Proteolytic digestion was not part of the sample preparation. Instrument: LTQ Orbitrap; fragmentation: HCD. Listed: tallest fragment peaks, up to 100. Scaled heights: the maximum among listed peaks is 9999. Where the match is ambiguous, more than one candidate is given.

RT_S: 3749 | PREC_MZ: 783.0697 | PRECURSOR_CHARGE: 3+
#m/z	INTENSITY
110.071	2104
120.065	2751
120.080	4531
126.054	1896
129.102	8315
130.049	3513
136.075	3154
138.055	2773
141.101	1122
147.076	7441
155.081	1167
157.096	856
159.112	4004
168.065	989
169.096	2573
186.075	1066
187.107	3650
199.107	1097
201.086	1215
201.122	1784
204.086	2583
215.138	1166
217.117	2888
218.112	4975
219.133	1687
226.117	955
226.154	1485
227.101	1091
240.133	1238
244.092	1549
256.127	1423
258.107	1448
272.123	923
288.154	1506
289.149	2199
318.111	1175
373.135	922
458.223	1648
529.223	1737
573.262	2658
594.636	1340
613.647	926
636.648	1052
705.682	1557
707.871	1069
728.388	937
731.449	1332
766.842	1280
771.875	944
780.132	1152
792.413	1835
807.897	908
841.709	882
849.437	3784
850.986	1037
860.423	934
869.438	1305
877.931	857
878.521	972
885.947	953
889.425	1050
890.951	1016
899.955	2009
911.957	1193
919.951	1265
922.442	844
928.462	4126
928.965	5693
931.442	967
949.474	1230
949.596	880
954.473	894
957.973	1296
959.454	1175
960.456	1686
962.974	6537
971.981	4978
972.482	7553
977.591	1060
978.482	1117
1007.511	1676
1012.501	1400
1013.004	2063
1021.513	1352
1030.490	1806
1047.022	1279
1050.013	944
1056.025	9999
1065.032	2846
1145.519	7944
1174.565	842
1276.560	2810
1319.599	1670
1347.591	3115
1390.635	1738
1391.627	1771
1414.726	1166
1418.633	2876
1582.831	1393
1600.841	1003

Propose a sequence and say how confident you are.
GVDQEPKGIFRINENTGSVSVT
ID confidence: 0.99

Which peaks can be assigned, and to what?
b20-H2O^2	1056.025
a2	129.102
b18^2 M+1	972.482
b18-H2O^2	962.974
b17^2 M+1	928.965
b18^2	971.981
Imm-F	120.080
b17^2	928.462
b15^2	849.437
b20^2	1065.032
y1	120.065
b19-NH3^2	1013.004
b16^2	899.955
b14^2	792.413
y2-H2O	201.122
b5	529.223
y2	219.133
y3-H2O	288.154
b19-H2O^2	1012.501
b19^2	1021.513
b17-NH3^2	919.951
b16-H2O^2	890.951
b3	272.123
int(DQE)	373.135
b2	157.096
Probably co-isolated: EDLRSWTAADMAAQ, charge 2, m/z 782.86; its peaks: y1 147.076, y2 218.112, y3 289.149, b8 959.454, b9 1030.490, b10 1145.519, b11 1276.560, b12 1347.591, b13 1418.633